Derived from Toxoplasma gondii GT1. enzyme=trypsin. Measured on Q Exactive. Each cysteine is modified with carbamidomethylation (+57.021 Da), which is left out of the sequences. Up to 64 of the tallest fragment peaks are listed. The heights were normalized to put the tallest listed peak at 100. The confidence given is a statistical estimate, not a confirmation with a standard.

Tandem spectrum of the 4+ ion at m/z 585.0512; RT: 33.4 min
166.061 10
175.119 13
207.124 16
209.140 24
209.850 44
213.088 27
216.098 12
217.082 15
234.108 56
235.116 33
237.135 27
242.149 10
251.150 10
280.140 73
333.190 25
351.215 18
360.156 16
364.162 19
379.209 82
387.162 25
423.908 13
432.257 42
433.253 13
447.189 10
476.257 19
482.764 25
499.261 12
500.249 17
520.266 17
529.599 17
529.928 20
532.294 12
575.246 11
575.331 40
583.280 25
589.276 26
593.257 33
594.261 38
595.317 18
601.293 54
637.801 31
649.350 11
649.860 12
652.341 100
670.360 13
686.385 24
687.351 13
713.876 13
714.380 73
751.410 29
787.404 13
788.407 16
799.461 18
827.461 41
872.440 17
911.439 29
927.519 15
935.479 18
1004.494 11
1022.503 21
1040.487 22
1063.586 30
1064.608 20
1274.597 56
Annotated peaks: y1 = 175.119; int. HV-CO = 209.140; int. HV = 237.135; int. IH = 251.150; y3 = 333.190; int. PHE = 364.162; b3 = 387.162; y4 = 432.257; b12+++ = 476.257; b8++ = 482.764; b4 = 500.249; b13+++ = 529.599; b9++ = 532.294; b5-H2O = 583.280; y10++ = 589.276; y5 = 595.317; b5 = 601.293; y11++ = 637.801; b11++ = 649.350; y6 = 652.341; a6 = 686.385; b12++ = 713.876; b6 = 714.380; y7 = 751.410; b7 = 827.461; y8 = 911.439; y9 = 1040.487; b9 = 1063.586; y11 = 1274.597
Interpretation: RDDLTIIHVPHECVGYVTGR
Reliability: 0.99
PTMs: only the fixed ones
Chemical formula: C101H161N31O31S
Theoretical neutral mass: 2336.1695 Da
Intensity explained: 52%
Cleavages seen: 16 of 19
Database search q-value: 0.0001
Precursor neutral mass: 2336.176 Da
Looks chimeric with: AAHVPVPDFSQ, 2+, precursor 584.29. Ions: y2 = 234.108; b3 = 280.140; b4 = 379.209; b6 = 575.331; y5 = 593.257; b8 = 787.404